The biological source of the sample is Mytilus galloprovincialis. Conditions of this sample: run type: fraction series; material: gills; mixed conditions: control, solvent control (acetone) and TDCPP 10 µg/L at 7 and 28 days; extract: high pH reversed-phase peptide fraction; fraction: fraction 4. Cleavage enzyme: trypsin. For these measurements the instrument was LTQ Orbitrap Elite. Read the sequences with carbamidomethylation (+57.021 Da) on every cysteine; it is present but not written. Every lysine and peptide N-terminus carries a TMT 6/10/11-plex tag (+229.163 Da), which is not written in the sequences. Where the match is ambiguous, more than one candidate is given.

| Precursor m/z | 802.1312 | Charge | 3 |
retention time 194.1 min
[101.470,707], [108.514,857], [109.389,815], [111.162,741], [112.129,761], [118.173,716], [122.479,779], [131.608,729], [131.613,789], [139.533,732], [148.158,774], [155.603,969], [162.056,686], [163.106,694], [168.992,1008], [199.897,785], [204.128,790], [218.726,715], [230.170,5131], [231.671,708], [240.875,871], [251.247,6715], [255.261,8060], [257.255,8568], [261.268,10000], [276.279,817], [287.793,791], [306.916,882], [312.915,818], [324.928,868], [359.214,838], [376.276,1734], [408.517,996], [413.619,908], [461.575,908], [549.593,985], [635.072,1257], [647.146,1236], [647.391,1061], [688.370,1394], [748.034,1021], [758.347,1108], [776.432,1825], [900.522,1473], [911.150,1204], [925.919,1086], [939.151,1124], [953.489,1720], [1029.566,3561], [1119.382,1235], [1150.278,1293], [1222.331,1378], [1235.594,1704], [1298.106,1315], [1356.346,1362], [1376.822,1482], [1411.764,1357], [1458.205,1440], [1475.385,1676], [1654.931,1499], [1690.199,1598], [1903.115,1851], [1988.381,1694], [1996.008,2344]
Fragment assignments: whole tag = 230.17; b_1+ = 359.21; y_1+ = 376.28; y_4+ = 647.39; b_4+ = 688.37; y_5+ = 776.43; b_6+ = 900.52; b_7+ = 1029.57
Match: EIESIVEELKEAEAK (fairly confident)
Formula: C98[13C]12H185N20[15N]3O35
Matched intensity: 16%
Bond coverage: 7 of 14
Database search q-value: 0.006
From protein: Spectrin beta (MGAL_10B018928, A0A8B6F9T9)
Position in protein: 553-567
Species: Mytilus galloprovincialis